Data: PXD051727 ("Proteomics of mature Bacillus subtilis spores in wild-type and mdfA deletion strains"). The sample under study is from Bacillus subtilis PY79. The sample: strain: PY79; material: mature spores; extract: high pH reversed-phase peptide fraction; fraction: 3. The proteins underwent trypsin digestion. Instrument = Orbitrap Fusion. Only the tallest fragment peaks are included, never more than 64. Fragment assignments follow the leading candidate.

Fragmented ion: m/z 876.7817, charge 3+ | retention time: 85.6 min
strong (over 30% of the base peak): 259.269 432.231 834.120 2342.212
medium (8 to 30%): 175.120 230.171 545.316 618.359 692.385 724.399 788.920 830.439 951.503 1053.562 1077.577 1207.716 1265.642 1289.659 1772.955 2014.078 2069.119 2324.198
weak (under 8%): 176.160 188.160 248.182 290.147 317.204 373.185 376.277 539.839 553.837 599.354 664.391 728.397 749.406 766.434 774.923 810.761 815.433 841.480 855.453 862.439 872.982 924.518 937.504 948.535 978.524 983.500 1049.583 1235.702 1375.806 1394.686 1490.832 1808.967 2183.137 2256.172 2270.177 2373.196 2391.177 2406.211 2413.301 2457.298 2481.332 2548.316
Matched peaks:
175.120,y1
230.171,cleaved tag
290.147,y2
317.204,b1
373.185,y3-CH4SO
432.231,b2
545.316,b3
553.837,b6^2
599.354,y5-CH4SO
618.359,b7^2
664.391,a4
692.385,b4
724.399,b9^2
728.397,y6-CH4SO
749.406,b5
788.920,b10^2
841.480,y7-CH4SO
855.453,parent-CH4SO^3
862.439,b11^2
983.500,b13^2
1207.716,a7
1235.702,b7
1772.955,b12-CH4SO
Sequence: [TMT6plex]-SDIFGK[TMT6plex]EPDEM[Oxidation]LELIM[Oxidation]DR
ID confidence: firm, 99%
Monoisotopic mass: 2627.3228 Da
Share of listed intensity explained: 37%
Bond coverage: 13 of 17
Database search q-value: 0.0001
Source protein: Protein translocase subunit SecA (secA, P28366)
Species: Bacillus subtilis
Neutral mass: 2627.323 Da
Order taken from the database: P8-D9, L12-E13, L14-M16